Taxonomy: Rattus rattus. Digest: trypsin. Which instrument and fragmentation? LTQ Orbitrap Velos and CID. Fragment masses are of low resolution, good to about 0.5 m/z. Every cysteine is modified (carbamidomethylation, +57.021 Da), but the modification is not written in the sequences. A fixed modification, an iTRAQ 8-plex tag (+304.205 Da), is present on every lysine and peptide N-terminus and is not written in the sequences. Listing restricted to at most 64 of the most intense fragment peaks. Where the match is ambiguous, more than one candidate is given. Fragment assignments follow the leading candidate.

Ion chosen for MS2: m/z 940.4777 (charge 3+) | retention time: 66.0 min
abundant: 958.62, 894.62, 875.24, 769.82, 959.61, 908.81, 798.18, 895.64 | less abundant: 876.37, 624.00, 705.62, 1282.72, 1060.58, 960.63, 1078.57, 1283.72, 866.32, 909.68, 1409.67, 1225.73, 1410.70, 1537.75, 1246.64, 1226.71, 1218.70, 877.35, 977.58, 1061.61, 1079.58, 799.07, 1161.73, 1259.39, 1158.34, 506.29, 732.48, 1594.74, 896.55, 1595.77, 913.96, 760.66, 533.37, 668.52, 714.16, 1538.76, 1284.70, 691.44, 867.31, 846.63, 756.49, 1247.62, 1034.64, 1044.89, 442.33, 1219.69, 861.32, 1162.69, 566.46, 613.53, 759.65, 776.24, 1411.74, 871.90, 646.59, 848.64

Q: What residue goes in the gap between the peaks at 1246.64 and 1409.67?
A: Taking the difference yields 163.03, in agreement with tyrosine (Y), residue mass 163.06.

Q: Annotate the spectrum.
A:
m/z 506.29: y4
m/z 732.48: y6
m/z 958.62: y8
m/z 1225.73: y11
m/z 613.53: y11^2
m/z 1282.72: y12
m/z 848.64: b4
m/z 1078.57: b6
m/z 1246.64: b8
m/z 624.00: b8^2
m/z 1409.67: b9
m/z 1537.75: b10
m/z 769.82: b10^2
m/z 1594.74: b11
m/z 798.18: b11^2
m/z 846.63: b12^2
m/z 875.24: b13^2
m/z 1060.58: b6-H2O
m/z 691.44: a3
m/z 1218.70: a8
m/z 705.62: b9^2 or y13^2
m/z 977.58: b5 or y18-H2O^2
m/z 959.61: y8 isotope
m/z 1061.61: b6-H2O isotope
m/z 1079.58: b6 isotope
m/z 1226.71: y11 isotope
m/z 1247.62: b8 isotope
m/z 1283.72: y12 isotope
m/z 1538.76: b10 isotope
m/z 1595.77: b11 isotope

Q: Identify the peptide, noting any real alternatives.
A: EREEETPAYQGPGIPELLSPM(+15.99)R - confident, 99%